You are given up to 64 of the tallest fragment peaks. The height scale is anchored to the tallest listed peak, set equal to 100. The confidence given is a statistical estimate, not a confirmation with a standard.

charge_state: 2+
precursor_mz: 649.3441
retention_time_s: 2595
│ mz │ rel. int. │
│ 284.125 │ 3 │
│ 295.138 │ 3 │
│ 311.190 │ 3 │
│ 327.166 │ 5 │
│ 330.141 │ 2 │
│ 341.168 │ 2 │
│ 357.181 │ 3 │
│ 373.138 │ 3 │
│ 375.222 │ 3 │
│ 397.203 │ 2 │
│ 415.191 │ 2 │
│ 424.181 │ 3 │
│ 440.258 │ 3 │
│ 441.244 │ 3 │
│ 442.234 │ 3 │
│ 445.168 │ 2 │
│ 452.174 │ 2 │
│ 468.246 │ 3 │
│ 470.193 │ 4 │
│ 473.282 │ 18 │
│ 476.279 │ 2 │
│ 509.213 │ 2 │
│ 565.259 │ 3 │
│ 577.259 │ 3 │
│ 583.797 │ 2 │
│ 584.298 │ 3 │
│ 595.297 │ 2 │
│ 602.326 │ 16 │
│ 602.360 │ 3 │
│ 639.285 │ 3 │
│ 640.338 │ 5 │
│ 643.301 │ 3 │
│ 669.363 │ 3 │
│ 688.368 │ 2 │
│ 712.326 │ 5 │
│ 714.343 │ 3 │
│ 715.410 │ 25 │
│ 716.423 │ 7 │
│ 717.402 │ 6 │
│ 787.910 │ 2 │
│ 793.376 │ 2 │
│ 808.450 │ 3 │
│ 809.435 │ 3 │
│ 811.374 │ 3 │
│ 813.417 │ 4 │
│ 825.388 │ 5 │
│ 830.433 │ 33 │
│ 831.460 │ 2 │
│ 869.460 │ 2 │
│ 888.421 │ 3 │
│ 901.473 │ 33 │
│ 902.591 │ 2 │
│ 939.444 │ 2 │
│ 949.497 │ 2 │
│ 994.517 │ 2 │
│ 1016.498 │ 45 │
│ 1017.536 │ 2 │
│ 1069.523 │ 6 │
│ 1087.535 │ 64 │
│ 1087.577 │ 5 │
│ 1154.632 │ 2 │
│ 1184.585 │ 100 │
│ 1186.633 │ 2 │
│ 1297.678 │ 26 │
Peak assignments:
- 473.28: y4
- 602.33: y5 +E
- 715.41: y6 +L
- 830.43: y7 +D
- 901.47: y8 +A
- 1016.50: y9 +D
- 1087.54: y10 +A
- 1184.59: y11 +P
- 397.20: b4
- 468.25: b5 +A
- 825.39: b8 +DLE
- 813.42: y7-NH3
- 442.23: y8-H2O^2
- 1069.52: y10-H2O
- 583.80: y11-H2O^2
- 565.26: b6-H2O
- 640.34: precursor-H2O^2
- 1297.68: precursor
- 284.13: int(PAD)
- 584.30: y11-H2O^2+i
Plausible peptides:
1) LPADADLEVQAR (0.99)
Modified residues: none
Theoretical neutral mass: 1296.6674 Da
Precursor mass error: +4.8 ppm
Share of listed intensity explained: 75%
Backbone bonds with an ion: 8 of 11
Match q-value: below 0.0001
Source protein: Complement component c3b, tandem duplicate 2 (LOC116065646, A0A8C9XMR8)
Protein positions: 1441-1452
Residues whose order the peaks leave open: V9-R12

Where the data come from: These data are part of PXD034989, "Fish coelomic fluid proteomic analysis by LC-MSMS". Peptides were generated by digestion with trypsin. The instrument was timsTOF Pro.